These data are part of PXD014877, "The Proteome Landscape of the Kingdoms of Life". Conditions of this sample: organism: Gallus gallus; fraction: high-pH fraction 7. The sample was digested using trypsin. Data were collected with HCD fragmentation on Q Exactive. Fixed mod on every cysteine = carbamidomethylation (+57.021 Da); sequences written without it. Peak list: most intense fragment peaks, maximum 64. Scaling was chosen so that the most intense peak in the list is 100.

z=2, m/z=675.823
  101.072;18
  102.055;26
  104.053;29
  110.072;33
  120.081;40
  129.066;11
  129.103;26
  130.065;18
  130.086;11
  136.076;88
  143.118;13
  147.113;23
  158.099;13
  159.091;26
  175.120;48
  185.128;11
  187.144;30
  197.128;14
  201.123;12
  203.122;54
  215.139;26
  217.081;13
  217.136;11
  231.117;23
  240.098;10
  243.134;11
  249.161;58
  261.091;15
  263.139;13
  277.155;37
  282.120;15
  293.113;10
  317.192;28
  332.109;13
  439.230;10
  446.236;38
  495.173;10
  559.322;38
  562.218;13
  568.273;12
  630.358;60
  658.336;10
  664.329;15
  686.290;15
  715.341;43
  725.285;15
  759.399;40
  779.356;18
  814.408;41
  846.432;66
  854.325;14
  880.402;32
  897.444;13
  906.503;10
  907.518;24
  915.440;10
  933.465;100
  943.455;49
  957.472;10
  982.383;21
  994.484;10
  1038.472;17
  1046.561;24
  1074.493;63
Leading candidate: LYMEVFEYTR
ID confidence: 99%
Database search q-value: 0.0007 | Observed mass: 1349.631 Da | Order taken from the database: L1-Y2, Y8-T9
Fragment matches:
  101.072;18 (?)
  102.055;26 (E immonium)
  104.053;29 (M immonium)
  110.072;33 (?)
  120.081;40 (F immonium)
  129.066;11 (?)
  129.103;26 (?)
  130.065;18 (?)
  130.086;11 (?)
  136.076;88 (Y immonium)
  143.118;13 (?)
  147.113;23 (?)
  158.099;13 (?)
  159.091;26 (?)
  175.120;48 (y(1)+)
  185.128;11 (?)
  187.144;30 (?)
  197.128;14 (?)
  201.123;12 (?)
  203.122;54 (?)
  215.139;26 (?)
  217.081;13 (?)
  217.136;11 (?)
  231.117;23 (?)
  240.098;10 (?)
  243.134;11 (?)
  249.161;58 (a(2)+)
  261.091;15 (?)
  263.139;13 (?)
  277.155;37 (b(2)+)
  282.120;15 (?)
  293.113;10 (?)
  317.192;28 (?)
  332.109;13 (?)
  439.230;10 (y(3)+)
  446.236;38 (?)
  495.173;10 (?)
  559.322;38 (?)
  562.218;13 (?)
  568.273;12 (y(4)+)
  630.358;60 (?)
  658.336;10 (?)
  664.329;15 (?)
  686.290;15 (?)
  715.341;43 (y(5)+)
  725.285;15 (?)
  759.399;40 (?)
  779.356;18 (?)
  814.408;41 (y(6)+)
  846.432;66 (?)
  854.325;14 (?)
  880.402;32 (?)
  897.444;13 (?)
  906.503;10 (?)
  907.518;24 (?)
  915.440;10 (?)
  933.465;100 (?)
  943.455;49 (y(7)+)
  957.472;10 (?)
  982.383;21 (?)
  994.484;10 (?)
  1038.472;17 (?)
  1046.561;24 (?)
  1074.493;63 (y(8)+)